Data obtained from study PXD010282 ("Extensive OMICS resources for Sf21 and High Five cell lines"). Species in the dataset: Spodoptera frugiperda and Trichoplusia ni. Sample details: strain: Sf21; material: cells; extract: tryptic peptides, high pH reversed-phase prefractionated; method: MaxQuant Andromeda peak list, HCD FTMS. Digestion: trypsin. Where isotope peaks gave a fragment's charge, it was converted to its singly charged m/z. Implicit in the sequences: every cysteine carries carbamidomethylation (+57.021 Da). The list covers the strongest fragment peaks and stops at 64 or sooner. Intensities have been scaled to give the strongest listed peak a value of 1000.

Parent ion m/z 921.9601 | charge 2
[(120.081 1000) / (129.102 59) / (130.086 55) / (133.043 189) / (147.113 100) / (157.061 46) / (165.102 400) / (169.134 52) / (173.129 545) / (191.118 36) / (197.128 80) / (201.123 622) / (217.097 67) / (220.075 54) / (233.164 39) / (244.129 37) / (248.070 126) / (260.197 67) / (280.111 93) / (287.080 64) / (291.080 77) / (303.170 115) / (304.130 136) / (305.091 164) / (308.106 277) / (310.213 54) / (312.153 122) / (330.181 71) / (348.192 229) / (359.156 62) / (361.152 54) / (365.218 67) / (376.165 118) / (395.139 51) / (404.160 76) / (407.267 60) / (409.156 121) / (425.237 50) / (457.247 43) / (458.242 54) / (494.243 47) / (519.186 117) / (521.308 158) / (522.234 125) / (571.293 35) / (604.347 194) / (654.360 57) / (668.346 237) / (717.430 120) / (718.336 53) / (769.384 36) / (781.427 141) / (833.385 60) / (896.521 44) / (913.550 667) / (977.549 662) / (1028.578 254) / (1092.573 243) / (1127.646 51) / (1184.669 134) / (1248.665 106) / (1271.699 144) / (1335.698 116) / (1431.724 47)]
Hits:
- SLFCSGVDPVIM(ox)NFIK 90%
- SIFCSGVDPVIM(ox)NFIK 10%
The sequence fits with Ile and with Leu.
Mods: oxidation on M12 | Elemental formula: C83H131N19O24S2 | Theoretical neutral mass: 1841.9056 Da | Intensity explained: 82% | Bond coverage: 12 of 15 | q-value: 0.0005 | Order taken from the database: S1-L2, G6-V7, P9-V10
Peak identities (best match):
[(120.081 1000) Imm-F / (129.102 59) y(1)-H2O / (130.086 55) y(1)-NH3 / (133.043 189) Imm-C(cam) / (147.113 100) y(1) / (157.061 46) unknown / (165.102 400) unknown / (169.134 52) internal PV-CO / (173.129 545) a(2) / (191.118 36) unknown / (197.128 80) internal PV / (201.123 622) b(2) / (217.097 67) unknown / (220.075 54) internal CS-CO / (233.164 39) unknown / (244.129 37) internal SGV / (248.070 126) internal CS / (260.197 67) y(2) / (280.111 93) internal FC-CO / (287.080 64) internal CSG-H2O / (291.080 77) unknown / (303.170 115) unknown / (304.130 136) unknown / (305.091 164) internal CSG / (308.106 277) internal FC / (310.213 54) internal PVI / (312.153 122) internal VDP / (330.181 71) b(3)-H2O / (348.192 229) b(3) / (359.156 62) internal SGVD / (361.152 54) unknown / (365.218 67) unknown / (376.165 118) unknown / (395.139 51) internal FCS / (404.160 76) internal CSGV / (407.267 60) y(3) / (409.156 121) internal M(ox)NF / (425.237 50) internal DPVI / (457.247 43) internal PVIM(ox) / (458.242 54) unknown / (494.243 47) unknown / (519.186 117) unknown / (521.308 158) y(4) / (522.234 125) unknown / (571.293 35) internal PVIM(ox)N / (604.347 194) y(5)-CH4SO / (654.360 57) unknown / (668.346 237) y(5) / (717.430 120) y(6)-CH4SO / (718.336 53) unknown / (769.384 36) unknown / (781.427 141) y(6) / (833.385 60) unknown / (896.521 44) unknown / (913.550 667) y(8)-CH4SO / (977.549 662) y(8) / (1028.578 254) y(9)-CH4SO / (1092.573 243) y(9) / (1127.646 51) y(10)-CH4SO / (1184.669 134) y(11)-CH4SO / (1248.665 106) y(11) / (1271.699 144) y(12)-CH4SO / (1335.698 116) y(12) / (1431.724 47) y(13)-CH4SO]